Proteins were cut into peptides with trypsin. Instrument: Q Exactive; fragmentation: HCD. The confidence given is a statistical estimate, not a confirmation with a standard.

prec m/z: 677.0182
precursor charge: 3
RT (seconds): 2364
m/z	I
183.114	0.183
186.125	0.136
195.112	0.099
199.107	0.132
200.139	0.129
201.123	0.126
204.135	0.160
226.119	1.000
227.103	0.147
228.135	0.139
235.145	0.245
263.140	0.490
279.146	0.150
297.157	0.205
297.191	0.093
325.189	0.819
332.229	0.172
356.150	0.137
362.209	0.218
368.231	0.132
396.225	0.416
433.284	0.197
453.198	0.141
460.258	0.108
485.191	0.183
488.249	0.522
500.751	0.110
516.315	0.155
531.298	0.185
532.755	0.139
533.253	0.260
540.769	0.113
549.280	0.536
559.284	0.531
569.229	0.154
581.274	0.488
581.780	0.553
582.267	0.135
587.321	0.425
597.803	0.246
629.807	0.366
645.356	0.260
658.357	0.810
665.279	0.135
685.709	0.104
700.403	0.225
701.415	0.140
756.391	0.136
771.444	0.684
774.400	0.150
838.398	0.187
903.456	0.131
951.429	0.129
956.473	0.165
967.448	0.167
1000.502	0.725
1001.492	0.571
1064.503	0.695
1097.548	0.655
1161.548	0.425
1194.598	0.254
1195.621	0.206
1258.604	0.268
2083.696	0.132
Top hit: APQVYVLPPPEEEM(ox)TKK(cam) (confidence 75%)
Neutral mass: 2028.033 Da
Assignments:
| m/z | ion |
|---|---|
| 204.135 | y1 |
| 332.229 | y2 |
| 433.284 | y3 |
| 838.398 | y6 |
| 967.448 | y7 |
| 1064.503 | y8 |
| 532.755 | y8^2 |
| 1161.548 | y9 |
| 581.274 | y9^2 |
| 1258.604 | y10 |
| 629.807 | y10^2 |
| 297.157 | b3 |
| 396.225 | b4 |
| 559.284 | b5 |
| 658.357 | b6 |
| 771.444 | b7 |
| 186.125 | y1-H2O |
| 516.315 | y4-CH4SO |
| 645.356 | y5-CH4SO |
| 774.400 | y6-CH4SO |
| 1000.502 | y8-CH4SO |
| 500.751 | y8-CH4SO^2 |
| 1097.548 | y9-CH4SO |
| 549.280 | y9-CH4SO^2 |
| 1194.598 | y10-CH4SO |
| 597.803 | y10-CH4SO^2 |
| 279.146 | b3-H2O |
| 368.231 | a4 |
| 531.298 | a5 |
| 325.189 | internal-PQV |
| 362.209 | internal-VYV |
| 453.198 | internal-PPEE |
| 485.191 | internal-PEEE |
| 488.249 | internal-PQVY |
| 587.321 | internal-PQVYV |
| 700.403 | internal-PQVYVL |
| 581.780 | y9^2 13C |